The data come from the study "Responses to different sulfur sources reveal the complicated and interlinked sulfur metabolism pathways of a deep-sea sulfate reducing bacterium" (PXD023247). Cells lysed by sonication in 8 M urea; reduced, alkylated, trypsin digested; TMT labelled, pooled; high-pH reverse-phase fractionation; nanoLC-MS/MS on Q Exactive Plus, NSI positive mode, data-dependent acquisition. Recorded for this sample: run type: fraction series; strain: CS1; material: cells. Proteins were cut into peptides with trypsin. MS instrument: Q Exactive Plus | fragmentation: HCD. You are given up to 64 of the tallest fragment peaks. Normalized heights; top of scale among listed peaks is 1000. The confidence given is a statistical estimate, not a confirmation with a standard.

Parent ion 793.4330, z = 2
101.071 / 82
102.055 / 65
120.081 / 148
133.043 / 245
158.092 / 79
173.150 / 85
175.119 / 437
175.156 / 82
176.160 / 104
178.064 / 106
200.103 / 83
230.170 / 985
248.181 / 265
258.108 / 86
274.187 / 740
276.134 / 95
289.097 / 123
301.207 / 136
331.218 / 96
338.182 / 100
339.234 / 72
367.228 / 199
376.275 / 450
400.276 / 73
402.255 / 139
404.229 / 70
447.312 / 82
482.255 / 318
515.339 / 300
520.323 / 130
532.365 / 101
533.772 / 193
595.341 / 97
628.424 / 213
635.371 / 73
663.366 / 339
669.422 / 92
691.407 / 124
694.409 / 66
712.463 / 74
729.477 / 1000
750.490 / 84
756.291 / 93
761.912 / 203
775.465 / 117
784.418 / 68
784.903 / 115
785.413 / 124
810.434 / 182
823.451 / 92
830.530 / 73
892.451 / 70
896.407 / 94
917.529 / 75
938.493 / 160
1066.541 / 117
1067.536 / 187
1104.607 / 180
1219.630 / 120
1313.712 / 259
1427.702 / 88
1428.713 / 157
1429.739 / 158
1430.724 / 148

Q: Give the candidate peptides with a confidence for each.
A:
* [TMT6plex]-HDLVENEVFVR (confident, 99%)

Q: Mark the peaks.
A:
102.055	immonium E
120.081	immonium F
158.092	y1-NH3
175.119	y1
230.170	intact tag
274.187	y2
339.234	a1
367.228	b1
404.229	y3-NH3
482.255	b2
520.323	y4
533.772	b7^2
595.341	b3
694.409	b4
784.418	prec-H2O^2
823.451	b5
892.451	y7
1066.541	b7
1104.607	y9
1219.630	y10